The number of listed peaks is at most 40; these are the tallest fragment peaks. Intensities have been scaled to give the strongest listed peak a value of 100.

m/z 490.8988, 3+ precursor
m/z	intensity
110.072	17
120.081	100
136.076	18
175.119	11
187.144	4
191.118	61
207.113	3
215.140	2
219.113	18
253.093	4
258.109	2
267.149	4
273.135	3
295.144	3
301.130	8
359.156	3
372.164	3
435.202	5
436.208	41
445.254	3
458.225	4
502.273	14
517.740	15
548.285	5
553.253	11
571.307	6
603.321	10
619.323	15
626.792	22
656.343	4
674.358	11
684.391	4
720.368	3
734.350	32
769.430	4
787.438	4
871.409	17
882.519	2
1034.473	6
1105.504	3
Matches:
#1 AFFAYHDALMER 99%
Formula: C68H95N17O18S; Monoisotopic mass: 1469.6762 Da; Intensity explained: 84%; Bonds covered: 9 of 11; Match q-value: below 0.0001; Taxon: Paracoccus denitrificans
Peak assignments:
m/z 110.072: Imm-H
m/z 120.081: Imm-F
m/z 136.076: Imm-Y
m/z 175.119: y1
m/z 191.118: a2
m/z 219.113: b2
m/z 253.093: internal HD
m/z 267.149: internal FF-CO
m/z 273.135: internal YH-CO
m/z 295.144: internal FF
m/z 301.130: internal YH
m/z 372.164: internal AYH
m/z 435.202: y3
m/z 436.208: y7^2
m/z 517.740: y8^2
m/z 548.285: y4
m/z 553.253: y9^2
m/z 619.323: y5
m/z 626.792: y10^2
m/z 734.350: y6
m/z 871.409: y7
m/z 1034.473: y8
m/z 1105.504: y9
Probably mixed in: ITADAVILATGAQAR, charge 3, m/z 490.95; its peaks: b2 215.140, y4 445.254, y5 502.273, b6 571.307, y6 603.321, y7 674.358, b7 684.391, y8 787.438

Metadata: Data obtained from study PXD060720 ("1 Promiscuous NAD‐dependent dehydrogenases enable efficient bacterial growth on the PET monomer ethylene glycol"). Sample species: Paracoccus denitrificans SD1. Recorded for this sample: material: cells. Digestion: trypsin. Mass spectrometer: Orbitrap Exploris 480. Fragmentation method: HCD.